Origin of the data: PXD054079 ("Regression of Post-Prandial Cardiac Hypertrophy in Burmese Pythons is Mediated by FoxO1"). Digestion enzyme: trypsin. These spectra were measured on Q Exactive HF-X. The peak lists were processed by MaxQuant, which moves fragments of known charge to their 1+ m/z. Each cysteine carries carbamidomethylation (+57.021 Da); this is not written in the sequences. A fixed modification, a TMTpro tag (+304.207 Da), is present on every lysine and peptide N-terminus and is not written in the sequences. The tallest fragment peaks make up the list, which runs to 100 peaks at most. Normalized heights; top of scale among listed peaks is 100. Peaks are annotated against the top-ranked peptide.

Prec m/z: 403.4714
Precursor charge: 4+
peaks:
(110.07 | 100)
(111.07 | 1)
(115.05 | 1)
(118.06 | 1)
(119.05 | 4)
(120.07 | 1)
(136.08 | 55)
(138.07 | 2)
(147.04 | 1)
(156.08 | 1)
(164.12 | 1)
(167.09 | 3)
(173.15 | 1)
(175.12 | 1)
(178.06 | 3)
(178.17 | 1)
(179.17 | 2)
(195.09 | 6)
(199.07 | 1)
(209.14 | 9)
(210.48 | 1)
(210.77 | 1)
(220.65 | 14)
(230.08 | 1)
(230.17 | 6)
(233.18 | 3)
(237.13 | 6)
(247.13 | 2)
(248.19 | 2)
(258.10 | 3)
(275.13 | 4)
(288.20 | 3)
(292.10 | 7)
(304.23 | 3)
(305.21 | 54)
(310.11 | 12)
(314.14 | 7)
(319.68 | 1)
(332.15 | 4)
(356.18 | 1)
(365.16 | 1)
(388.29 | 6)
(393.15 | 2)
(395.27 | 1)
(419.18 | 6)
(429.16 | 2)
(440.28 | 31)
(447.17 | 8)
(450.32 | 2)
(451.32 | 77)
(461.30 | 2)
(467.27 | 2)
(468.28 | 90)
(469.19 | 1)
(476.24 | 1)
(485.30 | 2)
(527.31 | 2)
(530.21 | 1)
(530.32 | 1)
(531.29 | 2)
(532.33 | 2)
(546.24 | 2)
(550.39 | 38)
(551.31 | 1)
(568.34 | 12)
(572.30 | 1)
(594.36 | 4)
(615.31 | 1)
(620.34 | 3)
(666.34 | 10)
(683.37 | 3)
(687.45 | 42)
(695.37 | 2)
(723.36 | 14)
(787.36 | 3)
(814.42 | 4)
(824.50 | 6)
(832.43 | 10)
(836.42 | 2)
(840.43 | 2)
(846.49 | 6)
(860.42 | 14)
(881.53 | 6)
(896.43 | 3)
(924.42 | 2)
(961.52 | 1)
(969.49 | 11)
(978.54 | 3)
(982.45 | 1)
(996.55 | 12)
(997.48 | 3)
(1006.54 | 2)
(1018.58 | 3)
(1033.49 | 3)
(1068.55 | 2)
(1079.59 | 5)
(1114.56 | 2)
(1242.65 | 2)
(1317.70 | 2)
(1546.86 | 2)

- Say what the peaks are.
  451.32 y1 +K, 550.39 y2 +V, 687.45 y3 +H, 824.50 y4 +H, 881.53 y5 +G, 996.55 y6 +D, 572.30 y7^2 +M[Oxidation], 468.28 b1 +Y, 615.31 b2 +M[Oxidation], 787.36 b4 +DG, 924.42 b5 +H, 978.54 y6-18, 1079.59 y7-64, 551.31 b2-64, 666.34 b3-64, 723.36 b4-64, 860.42 b5-64, 997.48 b6-64, 440.28 a1, 896.43 a5, 167.09 int. GH-28, 195.09 int. GH, 209.14 int. HV-28, 237.13 int. HV, 247.13 int. HH-28, 275.13 int. HH, 310.11 int. DGH, 332.15 int. GHH, 447.17 int. DGHH, 110.07 H immonium, 136.08 Y immonium, 305.21 intact tag

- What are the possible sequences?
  {"YM[Oxidation]DGHHVK": 0.99}

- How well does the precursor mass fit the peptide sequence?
  The theoretical value, m/z 403.4706, yields a relative error of +2.0 ppm.

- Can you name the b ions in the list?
  b1, b2, b4 and b5.

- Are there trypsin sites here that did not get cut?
  No, none.

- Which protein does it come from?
  Mitochondrial import inner membrane translocase subunit TIM50 (TIMM50, A0A9F2QYU3), residues 187 to 194.